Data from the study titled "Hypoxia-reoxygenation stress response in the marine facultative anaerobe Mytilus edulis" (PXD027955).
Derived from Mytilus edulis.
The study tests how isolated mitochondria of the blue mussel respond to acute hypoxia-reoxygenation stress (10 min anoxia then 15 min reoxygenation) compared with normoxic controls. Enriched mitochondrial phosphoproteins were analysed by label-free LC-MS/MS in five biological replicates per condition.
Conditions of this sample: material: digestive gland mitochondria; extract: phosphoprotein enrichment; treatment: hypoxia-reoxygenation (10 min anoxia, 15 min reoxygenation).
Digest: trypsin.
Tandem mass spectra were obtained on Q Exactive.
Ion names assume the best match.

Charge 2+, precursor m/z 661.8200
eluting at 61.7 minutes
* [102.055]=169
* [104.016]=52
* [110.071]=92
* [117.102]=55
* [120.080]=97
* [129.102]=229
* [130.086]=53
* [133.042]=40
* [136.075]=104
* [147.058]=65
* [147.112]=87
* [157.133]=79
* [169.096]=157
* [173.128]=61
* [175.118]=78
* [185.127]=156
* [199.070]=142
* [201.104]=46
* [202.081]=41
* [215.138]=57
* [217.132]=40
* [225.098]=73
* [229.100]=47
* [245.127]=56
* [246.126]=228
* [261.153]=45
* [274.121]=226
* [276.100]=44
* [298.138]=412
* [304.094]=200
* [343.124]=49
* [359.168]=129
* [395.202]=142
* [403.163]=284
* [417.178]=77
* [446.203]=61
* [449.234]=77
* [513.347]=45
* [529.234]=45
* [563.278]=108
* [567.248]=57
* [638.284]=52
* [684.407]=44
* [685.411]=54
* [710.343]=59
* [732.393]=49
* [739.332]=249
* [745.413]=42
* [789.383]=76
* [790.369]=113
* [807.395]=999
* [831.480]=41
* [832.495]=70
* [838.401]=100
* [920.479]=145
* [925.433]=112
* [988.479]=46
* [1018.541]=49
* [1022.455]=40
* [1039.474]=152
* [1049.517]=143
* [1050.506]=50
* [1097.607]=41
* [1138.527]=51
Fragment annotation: [(807.40, "y7"), (403.16, "b3"), (129.10, "y1-H2O"), (246.13, "a2"), (274.12, "b2"), (304.09, "internal C[+71.0371]E"), (102.06, "imm. E"), (920.48, "y8"), (1049.52, "y9"), (359.17, "internal PFN"), (790.37, "y7-NH3"), (563.28, "y5"), (120.08, "imm. F"), (147.11, "y1"), (417.18, "internal C[+71.0371]EI"), (449.23, "y4"), (789.38, "y7-H2O"), (446.20, "internal PFNS"), (710.34, "y6"), (245.13, "internal PF"), (130.09, "y1-NH3"), (261.15, "y2"), (276.10, "internal C[+71.0371]E-CO"), (202.08, "internal NS"), (217.13, "internal PF-CO")]
Assignment: VC[+71.0371]EIPFNSTNK
Conf.: likely, 75%
Alternative assignments: none found
Observed mass: 1321.625 Da